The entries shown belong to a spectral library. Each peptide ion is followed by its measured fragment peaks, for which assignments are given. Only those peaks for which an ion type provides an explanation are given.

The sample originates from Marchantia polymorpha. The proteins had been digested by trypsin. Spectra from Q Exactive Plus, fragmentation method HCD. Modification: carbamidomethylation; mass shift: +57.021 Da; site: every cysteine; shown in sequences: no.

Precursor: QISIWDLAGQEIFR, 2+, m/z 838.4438
> 120.08 <23> imm(F)
> 129.07 <11> AG internal
> 159.09 <27> imm(W)
> 175.12 <24> y1
> 214.15 <80> a2
> 224.14 <12> b2-H2O
> 242.15 <38> b2
> 311.17 <30> b3-H2O
> 329.18 <21> b3
> 424.25 <17> b4-H2O
> 425.24 <11> b4-NH3
> 611.31 <11> b5-NH3
> 749.39 <55> y6
> 820.43 <65> y7
> 829.43 <66> precursor-H2O²⁺
> 933.51 <49> y8
> 1048.54 <75> y9
> 1234.62 <100> y10
> 1347.70 <20> y11
> 1434.73 <89> y12
ID confidence: 99%